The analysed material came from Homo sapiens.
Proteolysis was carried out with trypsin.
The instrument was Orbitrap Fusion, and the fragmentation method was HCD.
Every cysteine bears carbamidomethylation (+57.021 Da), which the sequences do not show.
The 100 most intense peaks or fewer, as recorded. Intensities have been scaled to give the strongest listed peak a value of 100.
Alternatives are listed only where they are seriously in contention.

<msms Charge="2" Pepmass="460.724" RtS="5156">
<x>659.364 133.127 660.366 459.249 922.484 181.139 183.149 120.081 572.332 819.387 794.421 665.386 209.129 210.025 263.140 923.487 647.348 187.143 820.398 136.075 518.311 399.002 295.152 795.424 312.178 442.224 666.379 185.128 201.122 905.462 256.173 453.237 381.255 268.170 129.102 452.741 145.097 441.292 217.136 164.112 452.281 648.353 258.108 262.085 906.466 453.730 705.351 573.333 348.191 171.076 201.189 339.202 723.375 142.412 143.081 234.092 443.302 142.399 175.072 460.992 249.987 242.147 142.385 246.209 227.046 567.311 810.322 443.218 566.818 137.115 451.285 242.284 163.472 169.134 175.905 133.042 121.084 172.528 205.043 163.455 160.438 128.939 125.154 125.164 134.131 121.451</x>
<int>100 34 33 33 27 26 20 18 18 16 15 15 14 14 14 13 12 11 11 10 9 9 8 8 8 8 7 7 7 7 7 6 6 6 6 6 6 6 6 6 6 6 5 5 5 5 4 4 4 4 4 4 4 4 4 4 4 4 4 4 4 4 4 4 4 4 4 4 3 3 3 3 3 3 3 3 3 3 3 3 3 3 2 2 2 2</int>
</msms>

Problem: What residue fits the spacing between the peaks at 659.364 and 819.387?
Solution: The interval measures 160.023 and matches cysteine (C) with carbamidomethylation, residue mass 160.031.

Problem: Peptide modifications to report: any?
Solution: Yes, the peptide bears a heavy SILAC label on R7.

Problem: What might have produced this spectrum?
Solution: TCSLFMR(+6.02), 99%

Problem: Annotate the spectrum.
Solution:
120.081: imm. F
121.084: imm. F 13C
133.042: imm. C(cam)
164.112: y1-NH3
181.139: y1
234.092: a2
262.085: b2
295.152: y2-NH3
312.178: y2
348.191: int(SLF)
442.224: y3-NH3
572.332: y4
573.333: y4 13C
659.364: y5
660.366: y5 13C
819.387: y6
820.398: y6 13C